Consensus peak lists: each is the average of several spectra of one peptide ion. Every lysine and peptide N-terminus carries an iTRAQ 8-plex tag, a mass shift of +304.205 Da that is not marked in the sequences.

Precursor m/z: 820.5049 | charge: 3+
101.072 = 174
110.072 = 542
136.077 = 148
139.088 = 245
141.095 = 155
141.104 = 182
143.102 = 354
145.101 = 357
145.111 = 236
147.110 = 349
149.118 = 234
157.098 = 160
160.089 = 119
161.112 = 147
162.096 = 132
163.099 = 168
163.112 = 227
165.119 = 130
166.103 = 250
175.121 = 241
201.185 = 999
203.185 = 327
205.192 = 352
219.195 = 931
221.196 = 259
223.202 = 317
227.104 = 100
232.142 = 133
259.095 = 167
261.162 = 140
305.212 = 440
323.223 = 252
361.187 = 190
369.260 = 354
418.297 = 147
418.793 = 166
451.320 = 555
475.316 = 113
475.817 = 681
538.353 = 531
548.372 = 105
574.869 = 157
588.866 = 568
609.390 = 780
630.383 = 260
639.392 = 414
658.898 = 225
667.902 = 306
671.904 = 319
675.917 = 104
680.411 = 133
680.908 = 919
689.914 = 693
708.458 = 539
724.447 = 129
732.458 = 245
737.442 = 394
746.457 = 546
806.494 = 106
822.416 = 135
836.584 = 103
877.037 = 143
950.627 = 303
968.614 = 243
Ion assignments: 451.320: y1 | 538.353: y2 | 609.390: y3 | 708.458: y4 | 968.614: y6 | 369.260: b1^2+ | 836.584: b2 | 418.793: b2^2+ | 950.627: b3 | 475.817: b3^2+ | 588.866: b5^2+ | 639.392: b6^2+ | 689.914: b7^2+ | 746.457: b8^2+ | 630.383: b6-H2O^2+ | 680.908: b7-H2O^2+ | 227.104: int PE | 261.162: int LF | 305.212: cleaved tag
Potential peptides:
1. KVNPETTLFLVASK (prob. 0.99)
Formula: C92[13C]21H191N26[15N]3O30; Theoretical neutral mass: 2458.4927 Da; Cleavages seen: 11 of 13; Source protein: Glucose-6-phosphate isomerase (pgi, P0A6T1); Location: 195-208; Taxon: Escherichia coli; Residues the ladder does not order: P4-E5, F9-L10

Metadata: organism=Escherichia coli. The fragments were produced by HCD.